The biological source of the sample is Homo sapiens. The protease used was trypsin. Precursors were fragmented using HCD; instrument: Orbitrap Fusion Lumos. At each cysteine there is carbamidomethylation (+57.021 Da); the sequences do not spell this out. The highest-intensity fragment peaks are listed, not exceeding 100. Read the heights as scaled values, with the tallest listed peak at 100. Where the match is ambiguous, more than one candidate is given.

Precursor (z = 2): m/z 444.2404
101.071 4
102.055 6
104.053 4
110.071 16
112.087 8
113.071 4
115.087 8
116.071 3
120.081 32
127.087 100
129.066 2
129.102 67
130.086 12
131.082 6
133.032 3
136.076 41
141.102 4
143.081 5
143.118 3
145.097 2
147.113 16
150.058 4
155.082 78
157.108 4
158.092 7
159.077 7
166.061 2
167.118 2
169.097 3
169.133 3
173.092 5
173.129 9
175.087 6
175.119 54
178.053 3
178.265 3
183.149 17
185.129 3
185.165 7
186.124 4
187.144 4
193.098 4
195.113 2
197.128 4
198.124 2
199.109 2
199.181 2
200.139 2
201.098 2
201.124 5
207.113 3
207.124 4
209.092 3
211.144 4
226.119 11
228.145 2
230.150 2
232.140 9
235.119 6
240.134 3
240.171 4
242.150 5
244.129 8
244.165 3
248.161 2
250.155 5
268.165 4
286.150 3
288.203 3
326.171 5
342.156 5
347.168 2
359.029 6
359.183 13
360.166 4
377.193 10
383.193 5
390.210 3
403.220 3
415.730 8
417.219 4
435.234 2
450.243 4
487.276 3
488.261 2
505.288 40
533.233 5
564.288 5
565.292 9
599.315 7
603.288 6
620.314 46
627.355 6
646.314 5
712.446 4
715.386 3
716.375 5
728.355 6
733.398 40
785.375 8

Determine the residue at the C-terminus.
Residue: arginine (R).

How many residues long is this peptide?
It contains 7 residues.

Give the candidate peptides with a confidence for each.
{"GPLDKW(+15.99)R": "probable"}

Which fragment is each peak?
- a2, 127.087
- b2, 155.082
- y1, 175.119
- y4, 620.314
- y3, 505.288
- y5, 733.398
- internal PL-CO, 183.149
- y2-H2O, 359.183
- y2, 377.193
- internal DK, 244.129
- y6²⁺, 415.730
- imm R-NH3, 112.087
- y1-NH3, 158.092
- y4-NH3, 603.288
- y5-NH3, 716.375
- b3-H2O, 250.155
- b4, 383.193
- internal PLD, 326.171
- a3, 240.171
- b3, 268.165
- y1-H2O, 157.108
- internal PL, 211.144
- y2-NH3, 360.166
- y3-H2O, 487.276
- y5-H2O, 715.386
- parent-H2O²⁺, 435.234
- y3-NH3, 488.261

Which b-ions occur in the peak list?
b2, b3 and b4.

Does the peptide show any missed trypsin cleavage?
The chain stayed uncut after K5, which makes 1.

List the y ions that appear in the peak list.
y1, y2, y3, y4, y5 and y6.